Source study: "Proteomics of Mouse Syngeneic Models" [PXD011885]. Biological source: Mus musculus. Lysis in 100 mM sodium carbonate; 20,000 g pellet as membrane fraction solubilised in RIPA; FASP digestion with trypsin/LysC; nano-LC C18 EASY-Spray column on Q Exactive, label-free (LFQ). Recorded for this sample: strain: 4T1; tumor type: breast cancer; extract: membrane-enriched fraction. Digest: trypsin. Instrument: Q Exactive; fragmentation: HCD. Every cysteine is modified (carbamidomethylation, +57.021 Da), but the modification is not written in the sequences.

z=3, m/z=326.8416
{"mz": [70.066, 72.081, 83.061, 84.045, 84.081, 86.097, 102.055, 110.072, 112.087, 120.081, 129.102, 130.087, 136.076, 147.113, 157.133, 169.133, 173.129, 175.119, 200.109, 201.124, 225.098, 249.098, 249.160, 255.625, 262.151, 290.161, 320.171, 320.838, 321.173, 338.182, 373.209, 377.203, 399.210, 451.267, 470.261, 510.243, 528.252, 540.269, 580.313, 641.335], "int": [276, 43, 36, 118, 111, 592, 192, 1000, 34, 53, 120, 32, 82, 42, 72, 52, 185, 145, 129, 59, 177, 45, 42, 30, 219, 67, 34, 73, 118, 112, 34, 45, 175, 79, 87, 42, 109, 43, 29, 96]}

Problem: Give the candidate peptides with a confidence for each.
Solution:
1) HSLLEHSR (99%)

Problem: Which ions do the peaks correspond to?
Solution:
- 175.119: y1
- 262.151: y2
- 399.210: y3
- 200.109: y3 2+
- 528.252: y4
- 641.335: y5
- 321.173: y5 2+
- 225.098: b2
- 338.182: b3
- 451.267: b4
- 580.313: b5
- 510.243: y4-H2O
- 255.625: y4-H2O 2+
- 320.171: b3-H2O
- 320.838: precursor-H2O 3+
- 173.129: int SL-CO
- 201.124: int SL
- 84.045: immonium E-H2O
- 86.097: immonium L/I
- 102.055: immonium E
- 110.072: immonium H
- 112.087: immonium R-NH3

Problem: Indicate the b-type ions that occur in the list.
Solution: b2, b3, b4 and b5.